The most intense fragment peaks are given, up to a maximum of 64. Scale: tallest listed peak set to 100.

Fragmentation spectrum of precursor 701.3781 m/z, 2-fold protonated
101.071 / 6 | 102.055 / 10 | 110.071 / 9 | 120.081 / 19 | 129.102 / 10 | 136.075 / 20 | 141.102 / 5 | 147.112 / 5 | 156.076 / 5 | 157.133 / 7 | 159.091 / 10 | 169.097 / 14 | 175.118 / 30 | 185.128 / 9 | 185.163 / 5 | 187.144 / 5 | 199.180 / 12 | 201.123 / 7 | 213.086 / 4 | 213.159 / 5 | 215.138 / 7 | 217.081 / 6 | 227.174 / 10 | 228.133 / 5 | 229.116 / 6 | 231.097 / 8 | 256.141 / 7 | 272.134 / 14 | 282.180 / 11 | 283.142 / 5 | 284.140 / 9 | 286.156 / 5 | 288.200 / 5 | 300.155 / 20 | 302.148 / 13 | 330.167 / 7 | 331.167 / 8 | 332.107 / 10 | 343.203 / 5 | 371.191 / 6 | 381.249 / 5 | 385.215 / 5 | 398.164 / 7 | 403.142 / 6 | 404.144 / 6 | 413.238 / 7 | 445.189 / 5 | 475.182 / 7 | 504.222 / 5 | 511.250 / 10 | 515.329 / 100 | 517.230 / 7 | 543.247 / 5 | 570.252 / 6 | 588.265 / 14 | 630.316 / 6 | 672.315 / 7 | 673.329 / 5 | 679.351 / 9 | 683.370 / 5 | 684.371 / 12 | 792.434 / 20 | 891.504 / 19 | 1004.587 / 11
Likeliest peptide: GGDPALVLNNLYR
Match confidence: very likely
Competing matches: none found
Mods: none
Formula: C62H100N18O19
Bonds covered: 5 of 12
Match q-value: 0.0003
Residues the ladder does not order: G1-A5, N9-Y12
Interpreted peaks: 175.12 y1 +R; 679.35 y5; 792.43 y6 +L; 891.50 y7 +V; 1004.59 y8 +L; 398.16 b5; 511.25 b6 +L; 136.08 imm Y

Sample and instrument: The analysed material came from Arabidopsis thaliana. The sample: material: anthers; time: flower stage 12-15; genotype: QQS overexpression (35S:QQS-Flag); extract: anti-FLAG immunoprecipitation. Proteolysis was carried out with trypsin. Fragmentation by HCD; spectra measured on LTQ.